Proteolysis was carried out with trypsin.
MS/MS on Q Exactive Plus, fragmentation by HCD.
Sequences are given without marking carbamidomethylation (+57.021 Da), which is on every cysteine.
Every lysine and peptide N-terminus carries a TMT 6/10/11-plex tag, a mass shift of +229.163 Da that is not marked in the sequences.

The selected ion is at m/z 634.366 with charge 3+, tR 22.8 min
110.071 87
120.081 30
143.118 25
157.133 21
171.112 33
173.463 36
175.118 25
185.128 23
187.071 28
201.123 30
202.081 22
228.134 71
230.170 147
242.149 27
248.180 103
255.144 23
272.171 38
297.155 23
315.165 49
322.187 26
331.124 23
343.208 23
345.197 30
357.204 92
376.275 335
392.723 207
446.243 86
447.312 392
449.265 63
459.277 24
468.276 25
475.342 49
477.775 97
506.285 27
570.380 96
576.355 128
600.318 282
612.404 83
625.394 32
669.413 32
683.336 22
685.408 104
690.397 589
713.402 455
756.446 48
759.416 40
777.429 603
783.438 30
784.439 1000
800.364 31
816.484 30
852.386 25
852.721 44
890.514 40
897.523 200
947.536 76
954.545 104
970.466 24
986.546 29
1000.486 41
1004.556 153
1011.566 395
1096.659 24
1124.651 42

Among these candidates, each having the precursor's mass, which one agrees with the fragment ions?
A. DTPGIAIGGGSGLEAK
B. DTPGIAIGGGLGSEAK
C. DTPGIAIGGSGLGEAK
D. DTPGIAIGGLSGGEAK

Pick D, DTPGIAIGGLSGGEAK. Looking at matched b and y ions, we get 14 for A, 14 for B, 14 for C and 17 for D.

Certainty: fairly confident
Annotation:
376.275: y1
447.312: y2
576.355: y3
690.397: y5
777.429: y6
890.514: y7
947.536: y8
1004.556: y9
345.197: b1
446.243: b2
600.318: b4
713.402: b5
784.439: b6
897.523: b7
954.545: b8
1011.566: b9
1124.651: b10
759.416: y6-H2O
986.546: y9-H2O
685.408: a5
756.446: a6
1096.659: a10
143.118: internal GI-CO
157.133: internal IA-CO
171.112: internal GI
185.128: internal IA
187.071: internal GE
201.123: internal LS
202.081: internal SGG
228.134: internal IGG
242.149: internal GIA
315.165: internal GGLS
331.124: internal SGGE
230.170: tag ion